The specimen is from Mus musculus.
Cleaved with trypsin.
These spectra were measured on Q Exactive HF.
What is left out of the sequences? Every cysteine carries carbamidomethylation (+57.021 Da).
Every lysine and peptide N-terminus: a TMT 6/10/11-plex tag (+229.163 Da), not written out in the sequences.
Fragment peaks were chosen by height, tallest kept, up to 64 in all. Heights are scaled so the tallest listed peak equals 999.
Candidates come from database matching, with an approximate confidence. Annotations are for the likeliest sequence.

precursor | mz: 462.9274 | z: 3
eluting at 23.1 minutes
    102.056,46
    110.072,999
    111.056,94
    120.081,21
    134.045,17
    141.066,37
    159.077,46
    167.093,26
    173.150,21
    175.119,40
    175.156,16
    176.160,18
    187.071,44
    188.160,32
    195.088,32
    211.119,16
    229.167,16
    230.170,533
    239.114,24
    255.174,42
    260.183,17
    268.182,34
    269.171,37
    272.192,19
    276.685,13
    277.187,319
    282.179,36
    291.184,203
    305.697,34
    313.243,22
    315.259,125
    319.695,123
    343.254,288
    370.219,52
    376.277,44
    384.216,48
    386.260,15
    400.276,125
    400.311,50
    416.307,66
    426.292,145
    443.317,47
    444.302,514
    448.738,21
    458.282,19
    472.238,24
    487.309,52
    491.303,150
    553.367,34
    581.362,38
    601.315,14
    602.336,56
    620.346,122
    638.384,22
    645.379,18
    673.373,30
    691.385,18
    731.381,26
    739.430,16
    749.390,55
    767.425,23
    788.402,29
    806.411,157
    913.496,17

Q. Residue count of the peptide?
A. Peptide length = 8 residues.

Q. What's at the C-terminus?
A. Residue: lysine (K).

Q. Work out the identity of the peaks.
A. 376.277 -> y1+; 491.303 -> y2+; 620.346 -> y3+; 472.238 -> y6++; 444.302 -> b2+; 767.425 -> b5+; 384.216 -> b5++; 448.738 -> b6++; 602.336 -> y3-H2O+; 426.292 -> b2-H2O+; 416.307 -> a2+; 739.430 -> a5+; 159.077 -> DA-CO internal; 187.071 -> DA internal; 102.056 -> imm E; 110.072 -> imm H; 230.170 -> cleaved tag

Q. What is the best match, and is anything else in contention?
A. TLDAHEDK
Reliability: 95%
Runners-up: -

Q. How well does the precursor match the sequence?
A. The computed m/z is 462.9258; the error is therefore +3.4 ppm.

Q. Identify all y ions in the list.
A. y1, y2, y3 and y6.

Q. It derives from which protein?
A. Transducin beta-like protein 3 (Tbl3, Q8C4J7), residues 600 to 607.